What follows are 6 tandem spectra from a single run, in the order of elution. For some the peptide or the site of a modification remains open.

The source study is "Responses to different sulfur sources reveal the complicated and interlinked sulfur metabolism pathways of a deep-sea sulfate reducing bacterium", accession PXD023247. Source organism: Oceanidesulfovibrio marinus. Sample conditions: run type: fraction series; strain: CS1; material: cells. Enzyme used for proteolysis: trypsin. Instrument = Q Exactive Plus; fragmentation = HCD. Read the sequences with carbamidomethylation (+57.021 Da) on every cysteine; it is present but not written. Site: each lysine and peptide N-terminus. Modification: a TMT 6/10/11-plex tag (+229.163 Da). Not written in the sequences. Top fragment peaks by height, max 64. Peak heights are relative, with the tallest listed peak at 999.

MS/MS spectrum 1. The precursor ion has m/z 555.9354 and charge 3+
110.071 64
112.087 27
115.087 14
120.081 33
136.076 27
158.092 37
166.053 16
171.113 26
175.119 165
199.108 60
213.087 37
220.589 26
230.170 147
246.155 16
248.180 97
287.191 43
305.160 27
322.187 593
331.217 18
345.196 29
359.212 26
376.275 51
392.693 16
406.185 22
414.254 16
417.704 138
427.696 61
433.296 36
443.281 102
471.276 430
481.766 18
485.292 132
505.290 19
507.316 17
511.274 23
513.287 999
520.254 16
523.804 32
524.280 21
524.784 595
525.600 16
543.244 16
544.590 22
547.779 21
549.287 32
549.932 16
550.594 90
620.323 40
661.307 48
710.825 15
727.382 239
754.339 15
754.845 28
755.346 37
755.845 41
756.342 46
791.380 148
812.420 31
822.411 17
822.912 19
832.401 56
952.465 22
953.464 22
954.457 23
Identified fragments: 175.119 y1 +R, 246.155 y2 +A, 406.185 y3 +C, 543.244 y4 +H, 812.420 y7 +VVA, 661.307 y12^2, 345.196 b1 +D, 549.287 b3 +GF, 620.323 b4 +A, 710.825 b11^2, 158.092 y1-NH3, 549.932 parent-H2O^3, 110.071 immonium H, 112.087 immonium R-NH3, 120.081 immonium F, 230.170 tag ion
Peptide matches:
1. DGFAPDVVAHCAR + a sodium ion in place of a proton (+21.982 Da) (site open) (toss-up, 40%)
2. something unlisted (toss-up, 60%)
Observed mass: 1664.784 Da

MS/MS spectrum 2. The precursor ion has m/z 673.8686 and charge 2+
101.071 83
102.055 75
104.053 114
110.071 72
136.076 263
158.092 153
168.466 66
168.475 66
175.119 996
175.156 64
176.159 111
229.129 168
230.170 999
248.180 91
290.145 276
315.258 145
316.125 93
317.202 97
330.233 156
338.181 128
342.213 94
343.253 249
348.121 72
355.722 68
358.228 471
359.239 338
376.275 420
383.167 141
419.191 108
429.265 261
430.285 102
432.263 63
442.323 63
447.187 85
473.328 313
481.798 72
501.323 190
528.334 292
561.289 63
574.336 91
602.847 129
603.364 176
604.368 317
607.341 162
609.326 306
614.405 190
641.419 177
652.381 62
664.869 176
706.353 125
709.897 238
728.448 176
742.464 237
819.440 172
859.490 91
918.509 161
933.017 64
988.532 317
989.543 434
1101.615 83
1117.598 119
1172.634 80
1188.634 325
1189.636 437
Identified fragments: 175.119 y1 +R, 290.145 y2 +D, 317.202 b1 +S, 430.285 b2 +I, 501.323 b3 +A, 614.405 b4 +I, 742.464 b5 +Q, 158.092 y1-NH3, 473.328 a3, 101.071 immonium Q, 230.170 tag ion
Peptide matches:
1. SIAIQPW[Dioxidation]DR (very likely, 90%)
Protein match: Ribosome-recycling factor (frr, A0A6P1ZM55) | Observed mass: 1345.723 Da

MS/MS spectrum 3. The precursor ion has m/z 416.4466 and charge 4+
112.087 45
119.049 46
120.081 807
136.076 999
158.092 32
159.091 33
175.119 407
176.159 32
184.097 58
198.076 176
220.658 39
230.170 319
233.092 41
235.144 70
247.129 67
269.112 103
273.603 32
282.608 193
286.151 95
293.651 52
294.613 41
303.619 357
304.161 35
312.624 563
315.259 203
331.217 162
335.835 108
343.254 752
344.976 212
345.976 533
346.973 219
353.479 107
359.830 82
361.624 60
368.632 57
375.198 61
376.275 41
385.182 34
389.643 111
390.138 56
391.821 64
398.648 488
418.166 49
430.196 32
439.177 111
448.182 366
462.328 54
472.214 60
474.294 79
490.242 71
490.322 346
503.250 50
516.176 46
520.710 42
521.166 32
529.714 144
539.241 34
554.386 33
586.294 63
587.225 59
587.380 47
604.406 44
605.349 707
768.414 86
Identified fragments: 175.119 y1 +R, 304.161 y2 +E, 375.198 y3 +A, 586.294 y5 +PN, 293.651 y5^2, 398.648 y7^2 +GD[Cation:Ca], 448.182 y8^2 +V, 529.714 y9^2 +Y, 587.225 y10^2 +D, 343.254 b1 +L, 490.322 b2 +F, 605.349 b3 +D, 768.414 b4 +Y, 158.092 y1-NH3, 286.151 y2-H2O, 472.214 y4-NH3, 361.624 y6-NH3^2, 389.643 y7-H2O^2, 390.138 y7-NH3^2, 439.177 y8-H2O^2, 520.710 y9-H2O^2, 315.259 a1, 462.328 a2, 112.087 immonium R-NH3, 120.081 immonium F, 136.076 immonium Y, 230.170 tag ion
Peptide matches:
1. LFDYVGDPNAER and a calcium ion in place of two protons (+37.947 Da), position not fixed by the fragments (very likely, 90%)
Protein match: Pyruvate:ferredoxin oxidoreductase (nifJ, A0ABX6NC80) | Observed mass: 1661.757 Da

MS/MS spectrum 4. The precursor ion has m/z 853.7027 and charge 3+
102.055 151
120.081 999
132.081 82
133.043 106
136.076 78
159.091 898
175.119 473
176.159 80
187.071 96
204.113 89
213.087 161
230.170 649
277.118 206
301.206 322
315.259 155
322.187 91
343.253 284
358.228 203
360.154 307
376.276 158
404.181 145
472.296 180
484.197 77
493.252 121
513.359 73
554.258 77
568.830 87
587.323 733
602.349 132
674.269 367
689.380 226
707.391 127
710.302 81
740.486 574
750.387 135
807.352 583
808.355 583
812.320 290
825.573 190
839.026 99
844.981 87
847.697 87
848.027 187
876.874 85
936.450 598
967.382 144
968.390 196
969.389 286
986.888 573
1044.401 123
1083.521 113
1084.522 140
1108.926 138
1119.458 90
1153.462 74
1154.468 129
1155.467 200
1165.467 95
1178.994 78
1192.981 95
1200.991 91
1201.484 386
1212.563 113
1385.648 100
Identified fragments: no assignments
Peptide matches: no peptide assigned
Observed mass: 2558.086 Da

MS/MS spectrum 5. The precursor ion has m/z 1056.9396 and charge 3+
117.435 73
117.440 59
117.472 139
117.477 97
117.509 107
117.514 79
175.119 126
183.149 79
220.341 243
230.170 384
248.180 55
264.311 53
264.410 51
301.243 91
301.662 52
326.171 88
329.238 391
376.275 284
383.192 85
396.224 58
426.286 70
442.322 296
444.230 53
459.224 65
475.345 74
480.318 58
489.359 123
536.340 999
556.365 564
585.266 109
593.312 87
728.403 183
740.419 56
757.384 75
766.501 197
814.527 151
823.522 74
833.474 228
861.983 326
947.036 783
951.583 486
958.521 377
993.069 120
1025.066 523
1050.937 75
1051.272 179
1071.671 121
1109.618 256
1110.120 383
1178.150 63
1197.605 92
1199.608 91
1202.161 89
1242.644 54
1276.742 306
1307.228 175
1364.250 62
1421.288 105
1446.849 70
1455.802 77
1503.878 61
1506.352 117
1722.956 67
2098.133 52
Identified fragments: 376.275 y1 +K, 489.359 y2 +L, 814.527 y5 +PVE, 1071.671 y7 +TR, 536.340 y7^2, 1455.802 y11, 728.403 y11^2, 833.474 y13^2 +PI, 1722.956 y14 +G, 861.983 y14^2, 947.036 y16^2 +GL, 1109.618 y19^2 +PID, 1202.161 y21^2 +GQ, 1307.228 y23^2 +PL, 1364.250 y24^2 +N, 329.238 b1 +V, 442.322 b2 +I, 556.365 b3 +N, 766.501 b5 +PL, 823.522 b6 +G, 951.583 b7 +Q, 1276.742 b10 +PID, 1446.849 b12 +GL, 1503.878 b13 +G, 2098.133 b19, 1178.150 b21^2 +TR, 301.243 a1, 1050.937 parent-H2O^3, 1051.272 parent-NH3^3, 326.171 PID internal, 383.192 PIDG internal, 396.224 PLGQ internal, 230.170 tag ion, 1110.120 y19^2+i
Peptide matches:
1. VINPLGQPIDGLGPIEAS[Dehydrated]DTRPVELK (long shot, 35%)
2. VINPLGQPIDGLGPIEASD[Dehydrated]TRPVELK (long shot, 30%)
3. VINPLGQPIDGLGPIE[Dehydrated]ASDTRPVELK (long shot, 20%)
The site of the modification is ambiguous.
Protein match: ATP synthase subunit alpha (atpA, A0A6P1ZNI9) | Observed mass: 3167.797 Da

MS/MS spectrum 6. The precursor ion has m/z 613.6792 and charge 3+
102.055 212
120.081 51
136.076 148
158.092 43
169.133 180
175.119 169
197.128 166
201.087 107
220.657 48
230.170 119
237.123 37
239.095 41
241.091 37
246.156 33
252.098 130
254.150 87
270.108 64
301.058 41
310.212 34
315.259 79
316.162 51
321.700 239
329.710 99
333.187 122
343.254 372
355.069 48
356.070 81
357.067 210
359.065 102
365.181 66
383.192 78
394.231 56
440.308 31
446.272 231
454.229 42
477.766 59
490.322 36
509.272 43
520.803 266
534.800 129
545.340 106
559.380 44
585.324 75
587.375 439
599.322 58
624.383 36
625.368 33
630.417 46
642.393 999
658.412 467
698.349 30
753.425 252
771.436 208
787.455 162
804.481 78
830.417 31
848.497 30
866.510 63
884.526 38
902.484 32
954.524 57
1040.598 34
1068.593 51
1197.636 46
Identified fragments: 175.119 y1 +R, 246.156 y2 +A, 333.187 y3 +S, 446.272 y4 +I, 545.340 y5 +V, 642.393 y6 +P, 321.700 y6^2, 771.436 y7 +E, 884.526 y8 +L, 343.254 b1 +L, 440.308 b2 +P, 587.375 b3 +F, 658.412 b4 +A, 787.455 b5 +E, 1068.593 b8 +N[Ammonia-loss]AL, 1197.636 b9 +E, 158.092 y1-NH3, 316.162 y3-NH3, 624.383 y6-H2O, 625.368 y6-NH3, 753.425 y7-H2O, 866.510 y8-H2O, 315.259 a1, 559.380 a3, 630.417 a4, 1040.598 a8, 169.133 PV-CO internal, 197.128 PV internal, 201.087 AE internal, 310.212 PVI internal, 102.055 immonium E, 120.081 immonium F, 230.170 tag ion
Peptide matches:
1. LPFAEN[Ammonia-loss]ALEPVISAR (likely, 75%)
2. something unlisted (long shot, 25%)
Observed mass: 1838.016 Da